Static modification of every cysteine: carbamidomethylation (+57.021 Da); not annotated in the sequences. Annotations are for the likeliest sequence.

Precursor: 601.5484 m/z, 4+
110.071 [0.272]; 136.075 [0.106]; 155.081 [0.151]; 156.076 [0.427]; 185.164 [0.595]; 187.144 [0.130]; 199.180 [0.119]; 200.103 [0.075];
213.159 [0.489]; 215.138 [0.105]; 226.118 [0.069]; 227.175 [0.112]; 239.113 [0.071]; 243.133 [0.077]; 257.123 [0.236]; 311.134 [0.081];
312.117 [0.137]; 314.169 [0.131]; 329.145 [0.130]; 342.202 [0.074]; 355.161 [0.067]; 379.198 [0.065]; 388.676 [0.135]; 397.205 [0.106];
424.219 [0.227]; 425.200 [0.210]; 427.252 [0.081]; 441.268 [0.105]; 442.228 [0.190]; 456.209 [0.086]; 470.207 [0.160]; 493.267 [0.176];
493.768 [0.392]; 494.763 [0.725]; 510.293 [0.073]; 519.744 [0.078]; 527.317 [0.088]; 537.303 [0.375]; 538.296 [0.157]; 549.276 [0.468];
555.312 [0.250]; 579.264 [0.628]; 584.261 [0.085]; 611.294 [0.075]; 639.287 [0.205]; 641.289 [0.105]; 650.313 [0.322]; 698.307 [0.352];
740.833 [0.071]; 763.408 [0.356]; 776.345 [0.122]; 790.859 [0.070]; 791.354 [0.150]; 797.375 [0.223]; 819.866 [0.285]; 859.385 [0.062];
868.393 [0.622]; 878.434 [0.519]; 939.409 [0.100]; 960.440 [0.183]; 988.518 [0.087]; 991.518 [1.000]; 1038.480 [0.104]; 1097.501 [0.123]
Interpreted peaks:
mz,ion
110.071,imm. H
136.075,imm. Y
155.081,PG internal
156.076,y1
199.180,LL-CO internal
200.103,b2
215.138,EL-CO internal
226.118,PGA internal
227.175,LL internal
239.113,y2-H2O
243.133,EL internal
257.123,y2
311.134,b3-H2O
312.117,b3-NH3
314.169,AEL internal
329.145,b3
355.161,PGAE internal
424.219,b4-H2O
425.200,b4-NH3
427.252,AELL internal
442.228,b4
527.317,a5
537.303,b5-H2O
555.312,b5
579.264,y16 3+
584.261,y5
639.287,PGAEFH internal
641.289,y6
698.307,y7
791.354,y14 2+
797.375,y8
819.866,y15 2+
859.385,y16-H2O 2+
868.393,y16 2+
960.440,y9
1097.501,y10
Leading candidate: QAELLLPGAEFHHYVGGPTETH
Confidence: very strong
Formula: C109H159N29O33; Monoisotopic mass: 2402.1655 Da; Backbone bonds with an ion: 15 of 21; Protein: Tripeptidyl-peptidase 1 (TPP1, O14773); Position in protein: 128-149; Measured neutral mass: 2402.164 Da; Residues whose order the peaks leave open: Q1-A2, A9-H12, P18-E20

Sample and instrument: Sample organism: Homo sapiens. Acquired with HCD fragmentation.